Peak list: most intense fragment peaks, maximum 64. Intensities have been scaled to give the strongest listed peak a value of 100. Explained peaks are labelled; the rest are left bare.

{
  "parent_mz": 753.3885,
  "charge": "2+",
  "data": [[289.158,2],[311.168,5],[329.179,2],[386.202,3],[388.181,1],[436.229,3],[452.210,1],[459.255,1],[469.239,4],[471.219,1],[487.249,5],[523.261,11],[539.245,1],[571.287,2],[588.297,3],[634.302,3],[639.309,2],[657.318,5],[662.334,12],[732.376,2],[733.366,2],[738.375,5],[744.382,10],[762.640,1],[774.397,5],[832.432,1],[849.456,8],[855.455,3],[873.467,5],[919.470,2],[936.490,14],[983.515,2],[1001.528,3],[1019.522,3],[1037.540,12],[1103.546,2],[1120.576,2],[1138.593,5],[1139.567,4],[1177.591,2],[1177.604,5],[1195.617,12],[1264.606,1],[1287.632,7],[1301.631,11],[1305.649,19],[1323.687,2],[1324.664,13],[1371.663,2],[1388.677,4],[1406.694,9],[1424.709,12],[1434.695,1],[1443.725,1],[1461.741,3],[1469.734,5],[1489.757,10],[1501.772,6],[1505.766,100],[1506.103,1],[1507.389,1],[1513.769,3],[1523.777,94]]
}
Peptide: not identified
Precursor neutral mass: 1504.762 Da

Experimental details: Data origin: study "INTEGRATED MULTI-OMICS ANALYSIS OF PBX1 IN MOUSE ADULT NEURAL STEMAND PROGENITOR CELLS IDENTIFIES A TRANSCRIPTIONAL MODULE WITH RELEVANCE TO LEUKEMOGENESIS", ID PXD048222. The sample is from Mus musculus. Cleaved with trypsin. Run on timsTOF Pro 2. Where isotope peaks gave a fragment's charge, it was converted to its singly charged m/z.